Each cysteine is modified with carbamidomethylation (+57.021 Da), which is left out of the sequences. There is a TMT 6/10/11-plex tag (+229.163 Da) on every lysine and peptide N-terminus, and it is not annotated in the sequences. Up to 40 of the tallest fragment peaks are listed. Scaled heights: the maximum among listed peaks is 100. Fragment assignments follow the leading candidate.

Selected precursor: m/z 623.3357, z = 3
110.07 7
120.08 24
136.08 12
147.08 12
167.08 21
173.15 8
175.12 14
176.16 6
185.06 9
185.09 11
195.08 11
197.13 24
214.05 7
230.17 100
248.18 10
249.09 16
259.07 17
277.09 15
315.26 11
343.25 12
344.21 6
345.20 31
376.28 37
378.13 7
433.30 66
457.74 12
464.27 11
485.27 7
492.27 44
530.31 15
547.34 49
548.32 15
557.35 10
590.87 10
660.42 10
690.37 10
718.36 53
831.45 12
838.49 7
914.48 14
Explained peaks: 376.28 (y1), 433.30 (y2), 547.34 (y3), 660.42 (y4), 345.20 (b1), 492.27 (b2), 718.36 (b4), 831.45 (b5), 530.31 (y3-NH3), 914.48 (b6-H2O), 464.27 (a2), 690.37 (a4), 249.09 (int. TM[+15.9949]), 259.07 (int. M[+15.9949]E-H2O), 277.09 (int. M[+15.9949]E), 378.13 (int. TM[+15.9949]E), 120.08 (imm(F)), 230.17 (whole tag)
Best hit: DFPELTM[+15.9949]EINGK
Match confidence: 0.99
Share of listed intensity explained: 69%
Cleavages seen: 8 of 11
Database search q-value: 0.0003
Neutral mass: 1866.985 Da

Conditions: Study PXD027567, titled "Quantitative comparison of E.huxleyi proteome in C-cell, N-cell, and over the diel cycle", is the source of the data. Source species: Emiliania huxleyi. Peptides were generated by digestion with trypsin. Peptides were fragmented with HCD and the spectra were recorded on Q Exactive HF.